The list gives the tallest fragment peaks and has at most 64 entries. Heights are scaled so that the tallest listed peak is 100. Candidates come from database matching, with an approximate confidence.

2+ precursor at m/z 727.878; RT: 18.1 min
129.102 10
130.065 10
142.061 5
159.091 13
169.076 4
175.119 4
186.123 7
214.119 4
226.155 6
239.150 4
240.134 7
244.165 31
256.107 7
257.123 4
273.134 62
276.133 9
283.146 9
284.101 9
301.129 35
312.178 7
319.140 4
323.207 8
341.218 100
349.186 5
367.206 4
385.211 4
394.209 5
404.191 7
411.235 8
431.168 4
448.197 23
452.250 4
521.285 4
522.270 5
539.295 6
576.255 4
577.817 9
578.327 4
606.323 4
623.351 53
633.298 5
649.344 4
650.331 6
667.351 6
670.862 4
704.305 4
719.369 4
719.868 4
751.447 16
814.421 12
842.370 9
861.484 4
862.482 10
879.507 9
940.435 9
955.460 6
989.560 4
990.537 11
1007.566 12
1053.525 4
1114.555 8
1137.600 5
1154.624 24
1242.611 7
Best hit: NWFQQKPGQPPK, 99%
Molecular formula: C68H99N19O17
Calculated mass: 1453.7466 Da
Intensity explained: 75%
Bond coverage: 8 of 11
Neutral mass: 1453.741 Da
Order taken from the database: P7-Q9, P11-K12
Fragment ions:
244.165	y2
341.218	y3
623.351	y6
312.178	y6++
751.447	y7
879.507	y8
1007.566	y9
1154.624	y10
577.817	y10++
670.862	y11++
301.129	b2
448.197	b3
576.255	b4
704.305	b5
1114.555	b9
129.102	y1-H2O
226.155	y2-H2O
323.207	y3-H2O
452.250	y4-NH3
606.323	y6-NH3
862.482	y8-NH3
990.537	y9-NH3
1137.600	y10-NH3
284.101	b2-NH3
431.168	b3-NH3
273.134	a2
719.369	parent-NH3++
257.123	int QQ
276.133	int FQ
404.191	int FQQ
411.235	int QKPG
159.091	immonium W
719.868	parent-NH3++ isotope

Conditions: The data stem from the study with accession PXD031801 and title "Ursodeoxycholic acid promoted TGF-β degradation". Source organism: Mus musculus. The proteins were cleaved with trypsin. The instrument in this experiment was Orbitrap Fusion Lumos; ions were fragmented by HCD.